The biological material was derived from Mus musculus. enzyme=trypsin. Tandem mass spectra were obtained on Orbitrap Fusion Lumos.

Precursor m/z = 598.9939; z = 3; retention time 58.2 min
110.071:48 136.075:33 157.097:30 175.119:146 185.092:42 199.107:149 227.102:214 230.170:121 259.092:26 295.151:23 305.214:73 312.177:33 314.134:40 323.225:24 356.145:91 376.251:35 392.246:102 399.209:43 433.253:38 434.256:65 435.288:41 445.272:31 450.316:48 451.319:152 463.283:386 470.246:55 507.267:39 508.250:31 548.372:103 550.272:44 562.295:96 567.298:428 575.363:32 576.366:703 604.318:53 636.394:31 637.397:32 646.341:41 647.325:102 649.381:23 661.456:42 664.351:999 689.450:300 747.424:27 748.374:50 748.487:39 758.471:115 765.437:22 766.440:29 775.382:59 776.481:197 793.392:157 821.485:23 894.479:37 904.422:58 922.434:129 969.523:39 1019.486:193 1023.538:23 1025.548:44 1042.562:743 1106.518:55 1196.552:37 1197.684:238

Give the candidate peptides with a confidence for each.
{"(tmtpro)-SALLSPEEPPASHR": "99%"}

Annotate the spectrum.
664.35 (y6) | 576.37 (b3) | 567.30 (y5) | 463.28 (b2) | 689.45 (b4) | 227.10 (int. PE) | 776.48 (b5) | 1019.49 (y9) | 793.39 (y7) | 199.11 (int. PE-CO) | 175.12 (y1) | 922.43 (y8) | 758.47 (b5-H2O) | 548.37 (a3) | 392.25 (b1) | 647.33 (y6-NH3) | 356.15 (int. PEE) | 305.21 (intact tag) | 775.38 (y7-H2O) | 904.42 (y8-H2O) | 1106.52 (y10) | 470.25 (y4) | 110.07 (imm(H)) | 550.27 (y5-NH3) | 399.21 (y3) | 661.46 (a4) | 185.09 (int. SP) | 435.29 (a2) | 646.34 (y6-H2O) | 314.13 (int. SPE) | 748.49 (a5) | 312.18 (y2) | 445.27 (b2-H2O) | 157.10 (int. SP-CO) | 259.09 (int. EE) | 295.15 (y2-NH3)